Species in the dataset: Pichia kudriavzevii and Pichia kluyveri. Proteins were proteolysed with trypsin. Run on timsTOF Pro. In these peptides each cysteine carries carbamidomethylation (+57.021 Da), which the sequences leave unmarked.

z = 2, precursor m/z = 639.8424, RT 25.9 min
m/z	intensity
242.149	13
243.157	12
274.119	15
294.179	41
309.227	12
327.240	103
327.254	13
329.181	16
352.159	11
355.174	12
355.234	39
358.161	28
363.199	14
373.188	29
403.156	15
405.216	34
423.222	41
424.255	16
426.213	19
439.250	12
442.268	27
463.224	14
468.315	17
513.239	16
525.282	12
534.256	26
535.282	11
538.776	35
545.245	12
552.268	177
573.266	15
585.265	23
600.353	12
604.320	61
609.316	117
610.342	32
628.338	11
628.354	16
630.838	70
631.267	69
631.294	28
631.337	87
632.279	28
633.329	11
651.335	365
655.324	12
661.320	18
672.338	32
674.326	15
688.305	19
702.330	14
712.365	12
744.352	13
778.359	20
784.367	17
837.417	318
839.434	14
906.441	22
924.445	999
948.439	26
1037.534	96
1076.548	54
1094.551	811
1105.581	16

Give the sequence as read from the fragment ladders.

For the precursor at m/z 639.8424 in charge state 2+, the neutral mass is 1277.670 Da.

y ions, from the C-terminus, starting at water plus a proton (19.018):
y2 294.179: +275.161 = a gap, perhaps F + K
y3 423.222: +129.043 = E
y4 552.268: +129.046 = E
y5 651.335: +99.067 = V
y6 837.417: +186.082 = W
y7 924.445: +87.028 = S
y8 1037.534: +113.089 = L/I
y9 1094.551: +57.017 = G
Mass difference, last y ion to MH+: 184.13 = a gap, perhaps A + L/I

b series, N-terminal end first, starting from the mass of a proton (1.007):
b 242.149: +241.142 = a gap, perhaps L/I + Q
b 355.234: +113.085 = L/I
b 442.268: +87.034 = S
b 628.338: +186.070 = W

What the steps support is <gap 184.13>GLSWVEE<gap 275.161>; they leave the rest open. L is written for L/I.

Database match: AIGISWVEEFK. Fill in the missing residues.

184.13 = AI (calculated 184.121)
275.161 = FK (calculated 275.163)
The whole peptide comes to 1277.666 Da, against 1277.670 measured.

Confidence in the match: 0.99
Annotation:
b3	242.149
int SW	274.119
y2	294.179
a4	327.240
int SWV-H2O	355.174
b4	355.234
int VEE	358.161
int SWV	373.188
y3-H2O	405.216
y3	423.222
b5-H2O	424.255
b5	442.268
y4-H2O	534.256
y9-H2O²⁺	538.776
y4	552.268
a6	600.353
y10²⁺	604.320
b6-H2O	610.342
b6	628.338
prec-H2O²⁺	630.838
prec-NH3²⁺	631.337
y5-H2O	633.329
y5	651.335
y6	837.417
y7-H2O	906.441
y7	924.445
y8	1037.534
y9-H2O	1076.548
y9	1094.551